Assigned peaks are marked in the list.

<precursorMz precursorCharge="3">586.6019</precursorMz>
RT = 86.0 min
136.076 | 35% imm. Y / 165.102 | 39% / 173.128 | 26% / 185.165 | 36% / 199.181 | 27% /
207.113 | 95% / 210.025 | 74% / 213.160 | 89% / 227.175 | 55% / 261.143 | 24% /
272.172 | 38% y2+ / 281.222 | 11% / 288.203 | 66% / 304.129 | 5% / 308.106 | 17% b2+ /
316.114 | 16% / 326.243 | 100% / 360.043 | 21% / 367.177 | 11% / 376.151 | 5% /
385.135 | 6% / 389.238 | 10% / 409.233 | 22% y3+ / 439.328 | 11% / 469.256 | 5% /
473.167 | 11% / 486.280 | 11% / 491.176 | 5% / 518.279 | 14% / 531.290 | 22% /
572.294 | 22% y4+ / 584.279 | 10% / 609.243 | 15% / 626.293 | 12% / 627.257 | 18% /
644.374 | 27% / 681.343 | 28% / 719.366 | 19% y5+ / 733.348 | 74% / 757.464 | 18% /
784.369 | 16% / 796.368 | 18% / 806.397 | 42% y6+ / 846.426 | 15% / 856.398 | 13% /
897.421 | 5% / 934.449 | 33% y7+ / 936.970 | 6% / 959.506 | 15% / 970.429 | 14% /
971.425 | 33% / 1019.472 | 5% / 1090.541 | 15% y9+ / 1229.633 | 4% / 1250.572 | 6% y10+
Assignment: FC(+57.02)SIC(+57.02)GVQSFYHPR (99%)
Mods: carbamidomethylation on C2 and carbamidomethylation on C5; Mass error: +1.4 ppm; Explained intensity: 18%; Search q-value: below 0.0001; Taxon: Caenorhabditis elegans; Measured neutral mass: 1756.784 Da

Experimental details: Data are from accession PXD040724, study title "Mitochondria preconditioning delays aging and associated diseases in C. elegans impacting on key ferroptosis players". Organism(s): Caenorhabditis elegans. enzyme=trypsin. The mass spectrometer used for acquisition was Q Exactive.